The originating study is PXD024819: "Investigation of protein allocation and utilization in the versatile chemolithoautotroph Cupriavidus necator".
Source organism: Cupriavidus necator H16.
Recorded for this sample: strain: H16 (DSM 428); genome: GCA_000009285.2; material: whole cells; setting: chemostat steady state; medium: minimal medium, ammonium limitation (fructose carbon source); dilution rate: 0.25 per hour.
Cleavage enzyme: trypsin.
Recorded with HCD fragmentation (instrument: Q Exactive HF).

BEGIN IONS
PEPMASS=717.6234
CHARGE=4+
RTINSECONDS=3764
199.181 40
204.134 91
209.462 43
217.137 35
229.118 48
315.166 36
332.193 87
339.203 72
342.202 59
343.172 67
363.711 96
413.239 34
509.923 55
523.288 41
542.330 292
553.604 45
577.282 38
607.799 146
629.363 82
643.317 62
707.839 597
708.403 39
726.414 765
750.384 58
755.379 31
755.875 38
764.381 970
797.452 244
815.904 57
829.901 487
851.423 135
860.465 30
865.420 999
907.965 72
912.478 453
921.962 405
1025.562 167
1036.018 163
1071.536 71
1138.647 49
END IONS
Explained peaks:
ion	m/z
y2	204.13
int. LD	229.12
y3-NH3	315.17
y3	332.19
int. PLQ	339.20
int. LLD	342.20
b3	343.17
y7^2+	363.71
int. ALLD	413.24
b14^3+	509.92
int. PSPLQ	523.29
y5	542.33
b15^3+	553.60
b16^3+	577.28
b11^2+	607.80
y6	629.36
b12^2+	643.32
b13^2+	707.84
y7-H2O	708.40
y7	726.41
b14-H2O^2+	755.38
b14-H2O^2+ isotope	755.88
b14^2+	764.38
y8	797.45
b15^2+	829.90
b16^2+	865.42
y9	912.48
b17^2+	921.96
y10	1025.56
b19^2+	1036.02
b20^2+	1071.54
y11	1138.65
Peptide call: RADGRLPEGFDAELMALLDAPSPLQGK
Assignment confidence: very strong, 99%
PTMs: none; Molecular formula: C125H203N35O40S; Theoretical neutral mass: 2866.4647 Da; Cleavages seen: 15 of 26; Source protein: Transketolase (BJN34_31390, A0A1U9V0B8); Location: 333-359; Protein's organism: Cupriavidus necator; Measured neutral mass: 2866.464 Da; Stretches of unproven order: R1-D3, G4-D11, P23-L24, G26-K27